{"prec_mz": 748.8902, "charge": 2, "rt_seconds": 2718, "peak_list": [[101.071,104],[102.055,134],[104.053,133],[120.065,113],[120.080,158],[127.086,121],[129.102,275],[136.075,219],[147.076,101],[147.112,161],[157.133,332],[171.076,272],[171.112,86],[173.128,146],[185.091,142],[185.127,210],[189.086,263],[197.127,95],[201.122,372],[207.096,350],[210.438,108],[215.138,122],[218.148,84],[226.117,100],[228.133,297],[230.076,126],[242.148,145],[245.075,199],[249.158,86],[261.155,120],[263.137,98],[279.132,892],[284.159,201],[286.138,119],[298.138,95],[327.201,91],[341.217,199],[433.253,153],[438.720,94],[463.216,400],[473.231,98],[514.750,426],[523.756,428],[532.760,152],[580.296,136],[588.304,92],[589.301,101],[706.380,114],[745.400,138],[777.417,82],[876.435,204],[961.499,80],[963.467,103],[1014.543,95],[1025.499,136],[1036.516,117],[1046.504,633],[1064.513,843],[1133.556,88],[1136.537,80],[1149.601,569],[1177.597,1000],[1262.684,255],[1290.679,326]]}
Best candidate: YIRPTGGMSTIIST
How sure: near certain, 99%
Modified residues: none | Theoretical neutral mass: 1495.7705 Da | Precursor mass error: -3.1 ppm | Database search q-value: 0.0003 | Protein: Amine oxidase (LOC116296883, A0A6P8HWT9) | Position in protein: 280-293 | Measured neutral mass: 1495.766 Da | Specificity: one end was not made by the enzyme
Fragment assignments:
1177.597: b11
1064.513: b10
1046.504: b10-18
1149.601: a11
523.756: b10-18^2
201.122: int(IS)
207.096: y2
1290.679: b12
189.086: y2-18
1262.684: a12
136.075: Y immonium
876.435: b8
433.253: b3
532.760: b10^2
173.128: int(IS-28)
745.400: b7
580.296: b11-18^2
102.055: y1-18
104.053: M immonium
215.138: int(TI)
1036.516: a10
120.065: y1
963.467: b9
589.301: b11^2
473.231: b9-18^2
197.127: int(TI-18)
438.720: b8^2
249.158: a2

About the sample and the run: The sample under study is from Actinia fragacea. The protease used was trypsin. The spectra come from Q Exactive HF, and fragmentation was by HCD.